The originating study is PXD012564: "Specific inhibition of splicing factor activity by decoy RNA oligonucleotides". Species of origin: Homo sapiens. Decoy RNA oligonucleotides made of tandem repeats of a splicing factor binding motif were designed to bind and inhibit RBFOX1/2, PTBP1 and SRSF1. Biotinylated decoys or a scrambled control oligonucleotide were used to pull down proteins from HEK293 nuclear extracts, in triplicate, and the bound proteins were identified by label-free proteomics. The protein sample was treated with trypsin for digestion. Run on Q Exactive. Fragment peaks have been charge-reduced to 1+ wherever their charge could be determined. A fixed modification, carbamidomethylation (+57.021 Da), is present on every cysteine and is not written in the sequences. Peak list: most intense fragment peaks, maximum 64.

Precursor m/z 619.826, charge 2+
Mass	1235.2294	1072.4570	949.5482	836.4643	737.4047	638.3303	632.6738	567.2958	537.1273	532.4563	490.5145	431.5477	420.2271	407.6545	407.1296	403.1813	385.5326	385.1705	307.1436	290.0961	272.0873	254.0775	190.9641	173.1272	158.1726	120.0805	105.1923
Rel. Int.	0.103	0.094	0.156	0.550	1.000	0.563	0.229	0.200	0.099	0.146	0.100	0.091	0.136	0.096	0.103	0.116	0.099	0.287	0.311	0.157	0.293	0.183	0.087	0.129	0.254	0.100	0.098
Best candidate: DSSLVVAFICK
Match confidence: 99%
Competing matches: nothing close
Formula: C55H91N13O17S; Calculated monoisotopic mass: 1237.6377 Da; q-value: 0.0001; From protein: Zinc phosphodiesterase ELAC protein 2 (ELAC2, Q9BQ52); Precursor neutral mass: 1237.637 Da; Order not fixed by the main ion series: D1-S3, C10-K11
Labelled peaks: 737.4047 (y6+), 638.3303 (y5+), 836.4643 (y7+), 307.1436 (y2+), 272.0873 (b3-H2O+), 385.1705 (b4-H2O+), 567.2958 (y4+), 290.0961 (b3+), 949.5482 (y8+), 420.2271 (y3+), 403.1813 (b4+), 120.0805 (Imm-F)